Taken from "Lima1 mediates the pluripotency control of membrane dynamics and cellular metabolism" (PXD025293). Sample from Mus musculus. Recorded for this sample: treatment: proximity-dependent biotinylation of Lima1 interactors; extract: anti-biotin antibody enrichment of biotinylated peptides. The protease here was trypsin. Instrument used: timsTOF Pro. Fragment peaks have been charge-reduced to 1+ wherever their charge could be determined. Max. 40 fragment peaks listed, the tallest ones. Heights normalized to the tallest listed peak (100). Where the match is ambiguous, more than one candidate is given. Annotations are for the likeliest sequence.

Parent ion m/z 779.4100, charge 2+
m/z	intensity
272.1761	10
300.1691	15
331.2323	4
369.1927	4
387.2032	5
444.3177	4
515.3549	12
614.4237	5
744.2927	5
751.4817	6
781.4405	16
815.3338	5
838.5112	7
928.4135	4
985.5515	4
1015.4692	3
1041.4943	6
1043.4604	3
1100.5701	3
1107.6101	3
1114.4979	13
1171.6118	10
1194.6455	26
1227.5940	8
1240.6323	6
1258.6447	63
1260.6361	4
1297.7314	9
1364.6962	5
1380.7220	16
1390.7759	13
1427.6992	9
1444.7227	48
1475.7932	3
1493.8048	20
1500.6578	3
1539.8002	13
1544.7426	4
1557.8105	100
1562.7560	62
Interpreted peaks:
a2: 272.1761
b2: 300.1691
y3: 331.2323
b3-18: 369.1927
b3: 387.2032
y4: 444.3177
y5: 515.3549
y6: 614.4237
y7: 751.4817
y8: 838.5112
y9: 985.5515
a9: 1015.4692
b9: 1043.4604
y10: 1100.5701
y11-64: 1107.6101
b10: 1114.4979
y11: 1171.6118
y12-64: 1194.6455
y12-18: 1240.6323
y12: 1258.6447
y13-64: 1380.7220
y13-17: 1427.6992
y13: 1444.7227
parent: 1557.8105
Proposed sequence: IWSADM[Oxidation]SHVALLAK (prob. 99%)
Chemical formula: C70H112N18O20S | Monoisotopic mass: 1556.8021 Da | Error: +2.1 ppm | Matched intensity: 68% | Backbone bonds with an ion: 11 of 13 | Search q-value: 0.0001 | Measured neutral mass: 1556.805 Da | Stretches of unproven order: L12-K14